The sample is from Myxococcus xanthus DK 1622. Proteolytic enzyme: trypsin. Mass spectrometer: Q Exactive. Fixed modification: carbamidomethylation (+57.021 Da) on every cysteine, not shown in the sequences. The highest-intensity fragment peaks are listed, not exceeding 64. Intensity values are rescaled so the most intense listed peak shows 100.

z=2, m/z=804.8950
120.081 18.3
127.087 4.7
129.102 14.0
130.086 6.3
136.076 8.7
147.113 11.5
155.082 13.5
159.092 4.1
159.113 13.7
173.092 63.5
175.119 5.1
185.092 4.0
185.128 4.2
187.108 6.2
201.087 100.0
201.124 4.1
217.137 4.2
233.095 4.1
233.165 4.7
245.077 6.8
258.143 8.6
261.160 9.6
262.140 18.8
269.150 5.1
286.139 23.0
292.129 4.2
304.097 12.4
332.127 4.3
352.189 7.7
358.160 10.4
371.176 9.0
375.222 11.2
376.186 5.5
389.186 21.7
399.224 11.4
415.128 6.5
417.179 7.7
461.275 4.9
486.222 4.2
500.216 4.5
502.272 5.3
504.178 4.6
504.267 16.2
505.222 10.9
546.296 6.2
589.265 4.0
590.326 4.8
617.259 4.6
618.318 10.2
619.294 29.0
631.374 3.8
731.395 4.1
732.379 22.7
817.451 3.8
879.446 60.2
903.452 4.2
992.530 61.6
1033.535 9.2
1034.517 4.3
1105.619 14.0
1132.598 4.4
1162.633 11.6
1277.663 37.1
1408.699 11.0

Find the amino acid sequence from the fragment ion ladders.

The precursor appears at m/z 804.8950 with charge 2+; its neutral mass is 1607.775 Da.

Starting from water plus a proton (19.018), the y series reads from the C-terminus:
y1 147.113: +128.095 = K
y2 262.140: +115.027 = D
y3 375.222: +113.082 = L/I
y4 504.267: +129.045 = E
y5 619.294: +115.027 = D
y6 732.379: +113.085 = L/I
y7 879.446: +147.067 = F
y8 992.530: +113.084 = L/I
y9 1105.619: +113.089 = L/I
y10 1162.633: +57.014 = G
y11 1277.663: +115.030 = a mass that would fit D
y12 1408.699: +131.036 = M
Last y ion to MH+: 200.08 = a gap (could be A + E, in either order)

b series, read from the N-terminus, beginning at a proton (1.007):
b2 201.087: +200.080 = a gap (could be A + E, in either order)
b3 332.127: +131.040 = M
b5 504.178: +172.051 = a gap (could be D + G, in either order)
b6 617.259: +113.081 = L/I

Together the steps give [gap 200.080]M[gap 115.030]GLLFLDELDK, with each open stretch written as its mass. L is written for L/I.

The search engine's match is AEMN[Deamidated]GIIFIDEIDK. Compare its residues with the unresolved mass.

- AE: calculated 200.080, observed 200.080
- N[Deamidated]: calculated 115.027, observed 115.030
Whole peptide: calculated 1607.775 Da, measured 1607.775.

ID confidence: almost certain
Peak labels: y1 = 147.113 | y2 = 262.140 | y3 = 375.222 | y4 = 504.267 | y5 = 619.294 | y6 = 732.379 | y7 = 879.446 | y8 = 992.530 | y9 = 1105.619 | y10 = 1162.633 | y11 = 1277.663 | y12 = 1408.699 | b2 = 201.087 | b3 = 332.127 | b5 = 504.178 | b6 = 617.259 | y1-H2O = 129.102 | y1-NH3 = 130.086 | a2 = 173.092 | a6 = 589.265 | int IF-CO = 233.165 | int DE = 245.077 | int IF = 261.160 | int N[Deamidated]GI = 286.139 | int MN[Deamidated]G = 304.097 | int IDE = 358.160 | int FID = 376.186 | int N[Deamidated]GII = 399.224 | int MN[Deamidated]GI = 417.179 | imm(F) = 120.081